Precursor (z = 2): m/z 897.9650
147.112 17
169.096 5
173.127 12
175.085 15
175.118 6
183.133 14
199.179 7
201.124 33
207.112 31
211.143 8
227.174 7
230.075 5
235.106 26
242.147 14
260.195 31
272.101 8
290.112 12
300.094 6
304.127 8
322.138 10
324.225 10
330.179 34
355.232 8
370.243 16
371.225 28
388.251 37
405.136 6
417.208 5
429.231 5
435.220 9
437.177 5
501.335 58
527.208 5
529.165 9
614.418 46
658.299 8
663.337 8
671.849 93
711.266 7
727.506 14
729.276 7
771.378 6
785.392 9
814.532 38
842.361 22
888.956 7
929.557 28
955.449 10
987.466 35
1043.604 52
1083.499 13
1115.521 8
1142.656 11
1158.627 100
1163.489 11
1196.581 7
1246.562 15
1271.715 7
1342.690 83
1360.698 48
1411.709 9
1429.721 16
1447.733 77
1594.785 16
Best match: LSFSW(+15.99)DNDSLLLQLK (confidence 90%)
Elemental formula: C82H127N19O26 | Calculated monoisotopic mass: 1793.9200 Da | Bonds covered: 13 of 14 | From protein: Alpha,alpha-trehalose-phosphate synthase [UDP-forming] 5 (TPS5, O23617) | Protein positions: 81-95 | Neutral mass: 1793.915 Da | Stretches of unproven order: L1-S2
Labelled peaks:
147.112 17 y1
169.096 5 unknown
173.127 12 a2
175.085 15 unknown
175.118 6 unknown
183.133 14 unknown
199.179 7 int LL-CO
201.124 33 b2
207.112 31 int SF-CO
211.143 8 unknown
227.174 7 int LL
230.075 5 int DN
235.106 26 int SF
242.147 14 int LQ
260.195 31 y2
272.101 8 int SW(+15.99)-H2O
290.112 12 int SW(+15.99)
300.094 6 unknown
304.127 8 int SFS-H2O
322.138 10 int SFS
324.225 10 unknown
330.179 34 b3-H2O
355.232 8 int LLQ
370.243 16 y3-H2O
371.225 28 y3-NH3
388.251 37 y3
405.136 6 int SW(+15.99)D
417.208 5 b4-H2O
429.231 5 int DSLL
435.220 9 b4
437.177 5 int FSW(+15.99)
501.335 58 y4
527.208 5 unknown
529.165 9 unknown
614.418 46 y5
658.299 8 unknown
663.337 8 unknown
671.849 93 y11-H2O^2
711.266 7 unknown
727.506 14 y6
729.276 7 unknown
771.378 6 unknown
785.392 9 unknown
814.532 38 y7
842.361 22 unknown
888.956 7 parent-H2O^2
929.557 28 y8
955.449 10 unknown
987.466 35 unknown
1043.604 52 y9
1083.499 13 unknown
1115.521 8 unknown
1142.656 11 unknown
1158.627 100 y10
1163.489 11 b10-H2O
1196.581 7 unknown
1246.562 15 unknown
1271.715 7 unknown
1342.690 83 y11-H2O
1360.698 48 y11
1411.709 9 unknown
1429.721 16 y12-H2O
1447.733 77 y12
1594.785 16 y13

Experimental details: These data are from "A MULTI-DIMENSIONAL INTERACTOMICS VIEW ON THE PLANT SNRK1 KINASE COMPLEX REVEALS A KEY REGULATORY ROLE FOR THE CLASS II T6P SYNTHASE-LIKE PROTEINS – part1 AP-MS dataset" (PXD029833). organism=Arabidopsis thaliana. Protease used: trypsin.